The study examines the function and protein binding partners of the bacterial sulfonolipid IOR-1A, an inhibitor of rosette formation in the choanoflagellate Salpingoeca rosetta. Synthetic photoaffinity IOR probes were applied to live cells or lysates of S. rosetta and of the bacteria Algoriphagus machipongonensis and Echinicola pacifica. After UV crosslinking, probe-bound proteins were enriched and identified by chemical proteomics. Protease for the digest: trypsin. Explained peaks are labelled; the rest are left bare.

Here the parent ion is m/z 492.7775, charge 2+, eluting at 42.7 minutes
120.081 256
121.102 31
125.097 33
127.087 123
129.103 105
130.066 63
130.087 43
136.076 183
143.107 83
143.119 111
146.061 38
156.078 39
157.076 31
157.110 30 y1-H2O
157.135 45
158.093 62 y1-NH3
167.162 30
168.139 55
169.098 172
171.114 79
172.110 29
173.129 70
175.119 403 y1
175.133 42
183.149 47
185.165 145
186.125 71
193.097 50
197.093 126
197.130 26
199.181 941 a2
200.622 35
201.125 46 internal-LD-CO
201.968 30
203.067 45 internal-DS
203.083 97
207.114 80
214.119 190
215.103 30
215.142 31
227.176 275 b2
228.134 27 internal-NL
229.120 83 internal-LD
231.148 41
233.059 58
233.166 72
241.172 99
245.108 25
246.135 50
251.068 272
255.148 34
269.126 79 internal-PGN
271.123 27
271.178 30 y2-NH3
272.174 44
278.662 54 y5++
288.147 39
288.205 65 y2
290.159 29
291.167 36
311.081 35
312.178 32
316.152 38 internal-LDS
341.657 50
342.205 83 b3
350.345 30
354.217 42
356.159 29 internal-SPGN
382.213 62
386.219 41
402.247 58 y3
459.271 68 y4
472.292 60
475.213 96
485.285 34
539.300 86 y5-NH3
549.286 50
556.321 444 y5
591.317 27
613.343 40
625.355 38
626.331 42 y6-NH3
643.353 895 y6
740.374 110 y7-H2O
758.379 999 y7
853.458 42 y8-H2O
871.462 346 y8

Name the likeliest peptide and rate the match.
ILDSPGNLR
Reliability: confident, 99%